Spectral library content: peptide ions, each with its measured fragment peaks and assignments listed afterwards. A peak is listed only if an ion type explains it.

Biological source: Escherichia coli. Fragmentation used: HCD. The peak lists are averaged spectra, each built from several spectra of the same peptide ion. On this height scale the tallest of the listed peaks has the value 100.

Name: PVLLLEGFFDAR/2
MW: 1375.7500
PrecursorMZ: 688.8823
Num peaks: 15
112.087 12 imm(R-NH3)
120.081 36 imm(F)
158.093 12 y1-NH3
169.134 100 a2
175.119 82 y1
197.129 78 b2
199.181 15 internal LL-CO
227.176 12 internal LL
246.156 38 y2
310.213 24 b3
712.338 15 y6
841.381 13 y7
954.468 19 y8
1067.548 14 y9
1180.643 17 y10
Chance of being right: 99%

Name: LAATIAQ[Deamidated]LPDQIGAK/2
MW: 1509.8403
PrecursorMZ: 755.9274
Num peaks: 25
129.102 17 y1-H2O
147.113 11 y1
157.134 20 a2
173.092 12 internal AT
185.128 56 b2
187.144 13 internal TI-CO
215.139 9 internal TI
226.119 12 internal AAT-H2O
244.129 9 internal AAT
256.165 25 b3
275.171 18 y3
339.203 57 b4-H2O
341.146 19 internal PDQ
388.255 12 y4
452.287 21 b5-H2O
470.298 7 b5
516.315 13 y5
652.369 8 b7-H2O
728.393 100 y7
841.477 35 y8
952.510 9 y9-H2O
970.522 31 y9
1041.559 70 y10
1154.646 18 y11
1255.692 8 y12
Chance of being right: 99%